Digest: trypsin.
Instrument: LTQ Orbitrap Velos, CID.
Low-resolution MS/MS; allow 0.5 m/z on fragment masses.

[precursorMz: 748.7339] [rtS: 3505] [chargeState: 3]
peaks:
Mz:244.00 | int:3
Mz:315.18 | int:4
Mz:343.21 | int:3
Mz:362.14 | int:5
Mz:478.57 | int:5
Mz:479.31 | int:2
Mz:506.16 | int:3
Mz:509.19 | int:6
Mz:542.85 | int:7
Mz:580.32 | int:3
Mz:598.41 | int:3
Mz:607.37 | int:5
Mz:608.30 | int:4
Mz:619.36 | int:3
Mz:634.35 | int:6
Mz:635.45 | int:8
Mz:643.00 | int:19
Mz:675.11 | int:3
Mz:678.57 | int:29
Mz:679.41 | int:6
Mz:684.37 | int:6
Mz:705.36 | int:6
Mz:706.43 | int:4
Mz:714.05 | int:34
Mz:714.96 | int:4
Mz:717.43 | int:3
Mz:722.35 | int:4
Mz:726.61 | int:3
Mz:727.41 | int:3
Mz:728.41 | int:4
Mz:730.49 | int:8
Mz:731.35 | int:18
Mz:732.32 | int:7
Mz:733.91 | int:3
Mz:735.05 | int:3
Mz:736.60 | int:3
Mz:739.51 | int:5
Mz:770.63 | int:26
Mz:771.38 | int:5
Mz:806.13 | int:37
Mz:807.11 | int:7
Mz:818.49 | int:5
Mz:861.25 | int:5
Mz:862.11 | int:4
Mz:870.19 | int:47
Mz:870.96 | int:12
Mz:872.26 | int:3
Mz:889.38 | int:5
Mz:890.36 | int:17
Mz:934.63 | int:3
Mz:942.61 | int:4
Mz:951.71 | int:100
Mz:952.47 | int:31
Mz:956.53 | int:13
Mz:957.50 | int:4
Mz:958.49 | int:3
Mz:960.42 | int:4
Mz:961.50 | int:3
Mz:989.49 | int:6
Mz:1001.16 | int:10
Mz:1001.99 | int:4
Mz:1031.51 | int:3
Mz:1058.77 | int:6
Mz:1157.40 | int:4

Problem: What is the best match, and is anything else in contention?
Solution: AGDVYQALAAAEKPQTVAEIAK
P(correct): 99%

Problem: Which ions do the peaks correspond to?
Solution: 244.00 b3; 343.21 b4; 506.16 b5; 607.37 y11^2; 634.35 b6; 643.00 y12^2; 678.57 y13^2; 705.36 b7; 714.05 y14^2; 731.35 y7; 732.32 y7 isotope; 770.63 y15^2; 806.13 y16^2; 818.49 b8; 870.19 y17^2; 889.38 b9; 951.71 y18^2; 956.53 y9; 960.42 b10; 961.50 b10 isotope; 1001.16 y19^2; 1031.51 b11; 1058.77 y20^2

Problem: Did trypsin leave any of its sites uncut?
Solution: No, none.

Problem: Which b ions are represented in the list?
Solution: b3, b4, b5, b6, b7, b8, b9, b10 and b11.

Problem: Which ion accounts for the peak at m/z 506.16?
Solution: mz=506.16; ion=b5; description=the first 5 residues (AGDVY), charge 1+